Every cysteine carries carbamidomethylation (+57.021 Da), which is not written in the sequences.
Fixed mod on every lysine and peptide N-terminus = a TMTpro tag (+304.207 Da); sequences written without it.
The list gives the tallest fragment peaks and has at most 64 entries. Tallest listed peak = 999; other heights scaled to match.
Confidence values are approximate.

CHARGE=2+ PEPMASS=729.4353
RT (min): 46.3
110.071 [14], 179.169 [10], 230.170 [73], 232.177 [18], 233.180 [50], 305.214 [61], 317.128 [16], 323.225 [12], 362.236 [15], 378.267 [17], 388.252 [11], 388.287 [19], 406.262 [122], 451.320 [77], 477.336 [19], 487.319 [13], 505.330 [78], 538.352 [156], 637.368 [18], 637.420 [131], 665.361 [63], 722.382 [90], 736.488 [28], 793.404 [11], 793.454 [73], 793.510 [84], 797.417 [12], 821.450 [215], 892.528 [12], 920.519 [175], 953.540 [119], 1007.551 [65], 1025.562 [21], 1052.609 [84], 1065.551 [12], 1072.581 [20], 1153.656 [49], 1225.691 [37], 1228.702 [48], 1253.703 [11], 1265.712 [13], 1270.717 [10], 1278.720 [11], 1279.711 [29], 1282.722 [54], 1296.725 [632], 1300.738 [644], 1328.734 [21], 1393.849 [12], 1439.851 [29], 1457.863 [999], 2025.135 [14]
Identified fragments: 451.32 (y1) | 538.35 (y2) | 637.42 (y3) | 736.49 (y4) | 793.51 (y5) | 953.54 (y6) | 1052.61 (y7) | 406.26 (b1) | 505.33 (b2) | 665.36 (b3) | 722.38 (b4) | 821.45 (b5) | 920.52 (b6) | 1007.55 (b7) | 388.25 (y5-H2O^2+) | 487.32 (b2-H2O) | 378.27 (a1) | 477.34 (a2) | 637.37 (a3) | 793.45 (a5) | 892.53 (a6) | 1457.86 (precursor) | 317.13 (int. VCG) | 305.21 (tag ion)
Proposed peptide: TVCGVVSK (firm)
Monoisotopic mass: 1456.8569 Da | Cleavages seen: 7 of 7 | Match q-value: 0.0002 | From protein: Hexokinase-1 (Hk1, P05708) | Taxon: Rattus norvegicus | Neutral mass: 1456.856 Da

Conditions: Organism(s): Rattus norvegicus. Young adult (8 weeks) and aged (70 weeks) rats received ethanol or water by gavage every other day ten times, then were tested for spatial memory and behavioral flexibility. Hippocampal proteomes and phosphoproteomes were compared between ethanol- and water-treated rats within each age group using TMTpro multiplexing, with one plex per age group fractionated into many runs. The sample: material: hippocampus; time: aged (70 weeks old at start); tmt mix: ethanol gavage and water gavage rats; fraction: 10. Protease: trypsin. Measured on Q Exactive HF.